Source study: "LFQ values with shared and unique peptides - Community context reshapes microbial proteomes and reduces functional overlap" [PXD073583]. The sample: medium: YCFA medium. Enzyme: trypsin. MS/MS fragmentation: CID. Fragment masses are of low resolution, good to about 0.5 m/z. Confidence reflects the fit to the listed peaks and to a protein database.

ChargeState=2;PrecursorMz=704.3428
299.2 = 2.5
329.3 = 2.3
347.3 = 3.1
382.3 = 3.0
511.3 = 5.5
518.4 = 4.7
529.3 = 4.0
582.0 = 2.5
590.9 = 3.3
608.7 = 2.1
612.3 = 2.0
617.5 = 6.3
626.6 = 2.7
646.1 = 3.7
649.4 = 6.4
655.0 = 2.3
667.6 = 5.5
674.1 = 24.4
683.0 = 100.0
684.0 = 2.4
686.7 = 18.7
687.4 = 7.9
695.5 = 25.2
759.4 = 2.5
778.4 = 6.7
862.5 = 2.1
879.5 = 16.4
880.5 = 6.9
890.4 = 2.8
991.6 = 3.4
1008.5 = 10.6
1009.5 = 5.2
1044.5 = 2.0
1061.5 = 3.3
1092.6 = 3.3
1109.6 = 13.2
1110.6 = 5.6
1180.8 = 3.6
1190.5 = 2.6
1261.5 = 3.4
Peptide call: VGAATETEMK[Carbamyl]EAK
Confidence in the match: good, 90%
Other contenders: n/a
Precursor error: -0.1 ppm
Backbone bonds with an ion: 12 of 12
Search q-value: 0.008
Residues the ladder does not order: none
Matched peaks:
  299.2 b4
  329.3 y3-H2O
  347.3 y3
  382.3 b5-H2O
  511.3 b6-H2O
  518.4 y4
  529.3 b6
  590.9 y10++
  612.3 b7-H2O
  626.6 y11++
  649.4 y5
  655.0 y12++
  695.5 parent-H2O++
  759.4 b8
  778.4 y6
  879.5 y7
  880.5 y7 iso1
  890.4 b9
  991.6 y8-NH3
  1008.5 y8
  1009.5 y8 iso1
  1044.5 b10-NH3
  1061.5 b10
  1092.6 y9-NH3
  1109.6 y9
  1110.6 y9 iso1
  1180.8 y10
  1190.5 b11
  1261.5 b12